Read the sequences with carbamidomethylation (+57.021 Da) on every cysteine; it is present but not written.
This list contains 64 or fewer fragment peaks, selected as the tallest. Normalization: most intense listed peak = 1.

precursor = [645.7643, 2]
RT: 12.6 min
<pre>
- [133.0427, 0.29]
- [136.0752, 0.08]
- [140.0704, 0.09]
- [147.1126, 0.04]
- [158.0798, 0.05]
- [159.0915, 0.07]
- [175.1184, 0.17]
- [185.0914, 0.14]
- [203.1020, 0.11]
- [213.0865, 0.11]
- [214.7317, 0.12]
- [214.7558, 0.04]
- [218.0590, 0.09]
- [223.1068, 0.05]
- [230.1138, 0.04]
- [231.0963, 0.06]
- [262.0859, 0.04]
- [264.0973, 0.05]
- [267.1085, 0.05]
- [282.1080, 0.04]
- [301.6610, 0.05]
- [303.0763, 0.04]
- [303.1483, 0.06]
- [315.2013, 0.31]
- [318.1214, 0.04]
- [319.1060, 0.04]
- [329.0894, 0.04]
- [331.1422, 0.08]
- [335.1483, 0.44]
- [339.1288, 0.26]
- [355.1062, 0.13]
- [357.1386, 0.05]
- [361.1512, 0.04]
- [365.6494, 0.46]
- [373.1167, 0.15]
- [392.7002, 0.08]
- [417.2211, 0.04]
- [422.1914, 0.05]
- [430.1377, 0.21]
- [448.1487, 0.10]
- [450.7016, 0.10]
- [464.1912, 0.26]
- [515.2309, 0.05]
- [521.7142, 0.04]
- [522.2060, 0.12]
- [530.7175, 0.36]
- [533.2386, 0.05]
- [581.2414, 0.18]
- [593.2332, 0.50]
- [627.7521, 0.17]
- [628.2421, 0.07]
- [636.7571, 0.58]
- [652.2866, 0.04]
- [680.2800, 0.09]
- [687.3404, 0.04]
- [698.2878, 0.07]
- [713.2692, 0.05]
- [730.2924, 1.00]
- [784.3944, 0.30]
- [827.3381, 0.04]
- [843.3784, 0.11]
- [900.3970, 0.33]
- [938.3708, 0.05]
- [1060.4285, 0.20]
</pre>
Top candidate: ETCGIHEECR
Certainty: 99%
PTMs: only the fixed ones | Mass error: +0.9 ppm | From protein: Mucin-2 (Fcgbpl1, E9PVG8) | Species: Mus musculus | Residues the ladder does not order: none
Ion assignments: 133.0427 = imm C(cam), 175.1184 = y1, 203.1020 = a2, 213.0865 = b2-H2O, 218.0590 = internal CG, 231.0963 = b2, 262.0859 = internal TC, 267.1085 = internal HE, 318.1214 = y2-NH3, 319.1060 = internal TCG, 331.1422 = internal CGI, 335.1483 = y2, 357.1386 = y5-NH3^2, 365.6494 = y5^2, 373.1167 = b3-H2O, 422.1914 = y6^2, 430.1377 = b4-H2O, 448.1487 = b4, 450.7016 = y7^2, 464.1912 = y3, 521.7142 = y8-H2O^2, 522.2060 = y8-NH3^2, 530.7175 = y8^2, 581.2414 = y9^2, 593.2332 = y4, 636.7571 = precursor-H2O^2, 680.2800 = b6-H2O, 698.2878 = b6, 713.2692 = y5-NH3, 730.2924 = y5, 827.3381 = b7, 843.3784 = y6, 900.3970 = y7, 938.3708 = b8-H2O, 1060.4285 = y8

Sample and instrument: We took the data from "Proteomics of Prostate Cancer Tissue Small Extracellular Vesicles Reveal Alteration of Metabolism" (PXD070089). The biological material was derived from Mus musculus. Experimental condition: material: prostate tissue small extracellular vesicles; extract: ultracentrifugation with iodixanol density cushion. The proteins had been digested by trypsin. The peptide ions were fragmented by HCD; the mass spectrometer was Q Exactive HF.